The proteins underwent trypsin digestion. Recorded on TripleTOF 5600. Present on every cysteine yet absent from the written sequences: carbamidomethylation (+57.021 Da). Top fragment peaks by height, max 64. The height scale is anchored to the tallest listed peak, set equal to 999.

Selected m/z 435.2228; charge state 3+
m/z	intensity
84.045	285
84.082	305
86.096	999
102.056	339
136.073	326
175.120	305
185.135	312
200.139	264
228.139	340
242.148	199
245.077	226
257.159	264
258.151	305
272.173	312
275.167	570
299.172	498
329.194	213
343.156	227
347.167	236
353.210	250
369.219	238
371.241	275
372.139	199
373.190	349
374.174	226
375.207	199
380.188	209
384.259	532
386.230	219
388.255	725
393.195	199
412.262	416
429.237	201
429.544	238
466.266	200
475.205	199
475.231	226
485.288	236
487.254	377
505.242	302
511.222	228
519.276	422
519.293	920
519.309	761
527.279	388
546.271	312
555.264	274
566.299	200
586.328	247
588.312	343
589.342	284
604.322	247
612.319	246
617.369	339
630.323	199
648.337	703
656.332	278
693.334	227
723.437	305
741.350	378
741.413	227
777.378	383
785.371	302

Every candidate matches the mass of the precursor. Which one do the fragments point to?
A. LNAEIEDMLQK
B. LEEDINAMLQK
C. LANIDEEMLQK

C.

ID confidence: secure
Marked peaks:
275.17  y2
388.26  y3
519.29  y4
648.34  y5
777.38  y6
299.17  b3
412.26  b4
527.28  b5
656.33  b6
785.37  b7
257.16  y2-H2O
630.32  y5-H2O
380.19  y6-H2O^2
384.26  a4
429.54  p-NH3^3
373.19  int(MLQ)
374.17  int(EML)
84.05  immonium E-H2O
84.08  immonium K-NH3
86.10  immonium L/I
102.06  immonium E